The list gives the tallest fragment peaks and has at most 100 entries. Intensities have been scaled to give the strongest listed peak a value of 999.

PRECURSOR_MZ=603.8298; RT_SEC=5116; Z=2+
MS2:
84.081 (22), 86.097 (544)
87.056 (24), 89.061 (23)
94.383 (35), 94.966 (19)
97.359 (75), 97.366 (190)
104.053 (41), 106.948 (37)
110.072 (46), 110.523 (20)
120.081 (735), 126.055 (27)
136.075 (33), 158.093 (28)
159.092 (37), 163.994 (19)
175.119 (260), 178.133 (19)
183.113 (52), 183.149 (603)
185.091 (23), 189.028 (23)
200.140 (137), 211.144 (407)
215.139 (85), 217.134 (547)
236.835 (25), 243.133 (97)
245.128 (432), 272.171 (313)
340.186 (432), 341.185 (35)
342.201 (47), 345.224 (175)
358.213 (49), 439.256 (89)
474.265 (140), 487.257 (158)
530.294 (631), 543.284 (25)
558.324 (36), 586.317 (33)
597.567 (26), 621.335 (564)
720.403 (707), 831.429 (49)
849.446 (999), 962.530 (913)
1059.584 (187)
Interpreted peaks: 175.119: y1 +R; 345.224: y3 +AV; 474.265: y4 +E; 621.335: y5 +F; 720.403: y6 +V; 849.446: y7 +E; 962.530: y8 +L; 1059.584: y9 +P; 530.294: y9^2; 245.128: b2 +FP; 358.213: b3 +L; 487.257: b4 +E; 158.093: y1-17; 831.429: y7-18; 217.134: a2; 183.149: internal PL-28; 211.144: internal PL; 215.139: internal LE-28; 243.133: internal LE; 340.186: internal PLE; 342.201: internal LEV; 439.256: internal PLEV; 86.097: imm L/I; 120.081: imm F
Peptide call: FPLEVFEAVR (confidence 0.99)
Calculated monoisotopic mass: 1205.6445 Da
Error: +0.5 ppm
Bonds covered: 8 of 9
Protein's organism: Paracoccus denitrificans
Precursor neutral mass: 1205.645 Da
Residues the ladder does not order: A8-V9

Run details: The analysed material came from Paracoccus denitrificans SD1. The study asks which enzymes let Paracoccus denitrificans grow on the PET monomer ethylene glycol. Label-free whole-cell proteomics compared cells grown on ethylene glycol with cells grown on glyoxylate, and also profiled laboratory-evolved strains grown on ethylene glycol. Conditions of this sample: material: cells. Protease: trypsin. Fragmentation: HCD; instrument: Orbitrap Exploris 480.